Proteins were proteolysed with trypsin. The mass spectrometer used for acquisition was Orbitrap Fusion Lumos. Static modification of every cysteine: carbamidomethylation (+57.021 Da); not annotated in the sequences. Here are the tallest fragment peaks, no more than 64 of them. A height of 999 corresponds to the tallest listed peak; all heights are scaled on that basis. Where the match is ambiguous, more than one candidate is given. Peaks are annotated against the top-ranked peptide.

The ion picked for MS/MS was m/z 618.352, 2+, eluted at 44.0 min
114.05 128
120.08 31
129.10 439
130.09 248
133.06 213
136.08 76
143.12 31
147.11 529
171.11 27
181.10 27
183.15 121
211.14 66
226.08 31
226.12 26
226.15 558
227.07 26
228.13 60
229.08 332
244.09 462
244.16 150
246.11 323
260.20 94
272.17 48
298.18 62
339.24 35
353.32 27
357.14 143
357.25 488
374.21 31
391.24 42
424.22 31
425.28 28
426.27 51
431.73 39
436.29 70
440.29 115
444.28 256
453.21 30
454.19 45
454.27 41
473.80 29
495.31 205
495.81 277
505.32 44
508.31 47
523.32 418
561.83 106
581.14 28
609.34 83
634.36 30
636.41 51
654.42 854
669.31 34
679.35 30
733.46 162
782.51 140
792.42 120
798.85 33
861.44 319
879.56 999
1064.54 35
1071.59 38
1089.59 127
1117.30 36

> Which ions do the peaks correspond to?
147.11 y1 +K
260.20 y2 +L
357.25 y3 +P
444.28 y4 +S
654.42 y6 +PI
782.51 y7 +K
879.56 y8 +P
440.29 y8²⁺
561.83 y10²⁺ +DQ
114.05 b1 +[Acetyl]-A
229.08 b2 +D
357.14 b3 +Q
454.19 b4 +P
679.35 b6 +KP
792.42 b7 +I
1089.59 b10 +SPL
129.10 y1-H2O
130.09 y1-NH3
339.24 y3-H2O
426.27 y4-H2O
636.41 y6-H2O
495.31 y9-H2O²⁺
495.81 y9-NH3²⁺
861.44 b8-H2O
1071.59 b10-H2O
609.34 p-H2O²⁺
183.15 int. PI-CO
211.14 int. PI
226.12 int. QP
226.15 int. PK
244.09 int. DQ
298.18 int. PIS
436.29 int. PKPI
508.31 int. PISPL
523.32 int. PKPIS

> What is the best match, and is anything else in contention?
[Acetyl]-ADQPKPISPLK (prob. 99%)

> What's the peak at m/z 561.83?
Identity of m/z 561.83: y10²⁺ - the last 10 residues (DQPKPISPLK), charge 2+.

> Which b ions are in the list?
b1, b2, b3, b4, b6, b7 and b10.

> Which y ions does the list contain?
y1, y2, y3, y4, y6, y7, y8 and y10.

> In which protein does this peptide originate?
Mitochondrial carnitine/acylcarnitine carrier protein (SLC25A20, O43772), residues 2 to 12.